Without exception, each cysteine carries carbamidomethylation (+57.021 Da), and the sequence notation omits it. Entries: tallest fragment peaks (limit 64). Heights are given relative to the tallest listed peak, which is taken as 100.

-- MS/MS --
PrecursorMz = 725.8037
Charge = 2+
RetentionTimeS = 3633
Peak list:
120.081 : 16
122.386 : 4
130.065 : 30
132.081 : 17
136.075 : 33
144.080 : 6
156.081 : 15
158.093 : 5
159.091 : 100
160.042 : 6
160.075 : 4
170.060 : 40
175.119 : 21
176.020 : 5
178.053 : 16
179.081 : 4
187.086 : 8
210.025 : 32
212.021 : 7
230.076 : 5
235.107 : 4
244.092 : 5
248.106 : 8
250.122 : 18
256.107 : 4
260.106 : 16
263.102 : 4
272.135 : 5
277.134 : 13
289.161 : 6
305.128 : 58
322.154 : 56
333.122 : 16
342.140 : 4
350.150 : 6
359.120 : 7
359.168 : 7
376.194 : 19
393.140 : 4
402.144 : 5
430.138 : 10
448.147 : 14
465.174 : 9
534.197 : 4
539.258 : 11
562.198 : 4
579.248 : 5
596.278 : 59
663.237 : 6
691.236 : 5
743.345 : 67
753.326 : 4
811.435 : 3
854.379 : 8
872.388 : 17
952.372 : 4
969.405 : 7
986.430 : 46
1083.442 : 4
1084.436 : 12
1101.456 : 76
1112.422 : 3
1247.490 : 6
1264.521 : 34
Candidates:
- WYDNEFGYSNR	99%
Modified residues: none; Calculated monoisotopic mass: 1449.5949 Da; Precursor error: -1.4 ppm; Intensity explained: 63%; Bond coverage: 10 of 10; Precursor neutral mass: 1449.593 Da; Residues whose order the peaks leave open: none
Marked peaks: 175.119 y1, 289.161 y2, 376.194 y3, 539.258 y4, 596.278 y5, 743.345 y6, 872.388 y7, 986.430 y8, 1101.456 y9, 1264.521 y10, 350.150 b2, 465.174 b3, 158.093 y1-NH3, 272.135 y2-NH3, 359.168 y3-NH3, 579.248 y5-NH3, 854.379 y7-H2O, 969.405 y8-NH3, 1083.442 y9-H2O, 1084.436 y9-NH3, 1247.490 y10-NH3, 562.198 b4-NH3, 691.236 b5-NH3, 322.154 a2, 230.076 int. DN, 244.092 int. NE, 359.120 int. DNE, 393.140 int. YDN, 120.081 Imm-F, 136.075 Imm-Y, 159.091 Imm-W

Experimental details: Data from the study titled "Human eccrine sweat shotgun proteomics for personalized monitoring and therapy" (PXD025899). organism=Homo sapiens. Recorded for this sample: run type: pooled QC. enzyme=trypsin. Precursors were fragmented using HCD; instrument: Q Exactive Plus.